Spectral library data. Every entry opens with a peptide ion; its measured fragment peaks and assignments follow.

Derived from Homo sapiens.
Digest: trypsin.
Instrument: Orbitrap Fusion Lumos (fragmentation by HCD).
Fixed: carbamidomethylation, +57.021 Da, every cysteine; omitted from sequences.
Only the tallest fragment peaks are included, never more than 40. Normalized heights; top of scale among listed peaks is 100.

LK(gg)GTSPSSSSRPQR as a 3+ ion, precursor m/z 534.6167
Masse 175.118, Int. 2 <y1>
Masse 178.211, Int. 11
Masse 178.230, Int. 2
Masse 186.124, Int. 2
Masse 214.117, Int. 3
Masse 228.099, Int. 2
Masse 243.145, Int. 3
Masse 253.128, Int. 3
Masse 271.139, Int. 16
Masse 284.013, Int. 1
Masse 356.229, Int. 4 <b2>
Masse 400.231, Int. 2 <y3>
Masse 427.232, Int. 2
Masse 471.907, Int. 2
Masse 477.912, Int. 5
Masse 490.920, Int. 3
Masse 491.248, Int. 1
Masse 492.748, Int. 3 <y9-NH3^2+>
Masse 496.922, Int. 12 <y13^3+>
Masse 500.253, Int. 2
Masse 501.259, Int. 9 <y9^2+>
Masse 512.274, Int. 3
Masse 515.607, Int. 3
Masse 525.329, Int. 2
Masse 525.824, Int. 2
Masse 544.773, Int. 6 <y10^2+>
Masse 586.296, Int. 2 <y11-H2O^2+>
Masse 595.300, Int. 8 <y11^2+>
Masse 601.792, Int. 2
Masse 614.805, Int. 6 <y12-H2O^2+>
Masse 623.691, Int. 2
Masse 623.809, Int. 100 <y12^2+>
Masse 623.928, Int. 2
Masse 716.393, Int. 2
Masse 735.886, Int. 2
Masse 744.880, Int. 11 <y13^2+>
Masse 882.445, Int. 2
Masse 894.388, Int. 2
Masse 940.447, Int. 2
Masse 1072.488, Int. 2
Probability: 99%